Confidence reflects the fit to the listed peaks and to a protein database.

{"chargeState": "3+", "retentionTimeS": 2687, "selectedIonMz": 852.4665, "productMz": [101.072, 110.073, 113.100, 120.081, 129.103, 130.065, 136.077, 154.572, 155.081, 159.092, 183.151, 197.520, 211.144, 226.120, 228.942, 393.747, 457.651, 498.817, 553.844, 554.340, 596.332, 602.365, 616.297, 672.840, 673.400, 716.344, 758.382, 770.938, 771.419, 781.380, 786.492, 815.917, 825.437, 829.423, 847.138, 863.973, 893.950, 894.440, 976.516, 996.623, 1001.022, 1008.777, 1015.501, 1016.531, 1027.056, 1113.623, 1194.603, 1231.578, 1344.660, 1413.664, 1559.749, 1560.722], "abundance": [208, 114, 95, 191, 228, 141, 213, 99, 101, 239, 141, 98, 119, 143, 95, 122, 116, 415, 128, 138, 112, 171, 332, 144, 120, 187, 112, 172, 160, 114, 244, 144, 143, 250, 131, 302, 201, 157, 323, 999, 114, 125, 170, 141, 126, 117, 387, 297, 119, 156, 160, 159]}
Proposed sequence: ERPFGEIWTDLSQPILAGLKER
ID confidence: 90%
Close rivals: none found
Chemical formula: C116H183N31O34; Precursor mass error: +9.1 ppm; Share of listed intensity explained: 58%; Measured neutral mass: 2554.378 Da; Residues whose order the peaks leave open: E1-E6, T9-D10, S12-Q13, P14-I15, G18-R22
Peaks accounted for: Imm-Q (101.072), Imm-F (120.081), Imm-W (159.092), internal PI-CO (183.151), internal PI (211.144), internal QP (226.120), y7²⁺ (393.747), y9²⁺ (498.817), y10-H2O²⁺ (553.844), y10-NH3²⁺ (554.340), y5 (602.365), b10²⁺ (616.297), b11²⁺ (672.840), y6 (673.400), b6 (716.344), y14²⁺ (770.938), y7 (786.492), b7 (829.423), y15²⁺ (863.973), y9 (996.623), b8 (1015.501), b10 (1231.578), b11 (1344.660), b12-H2O (1413.664), b13 (1559.749)

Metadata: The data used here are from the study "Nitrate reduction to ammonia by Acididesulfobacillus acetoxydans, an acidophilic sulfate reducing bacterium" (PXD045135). Biological source: Acididesulfobacillus acetoxydans. Sample conditions: strain: DSM 29876; material: cells; medium: anoxic basal medium with glycerol and yeast extract; time: mid-exponential phase; treatment: nitrate as electron acceptor (20 mM nitrate). The peptides come from proteins digested with trypsin. Acquisition: HCD on Orbitrap Exploris 480.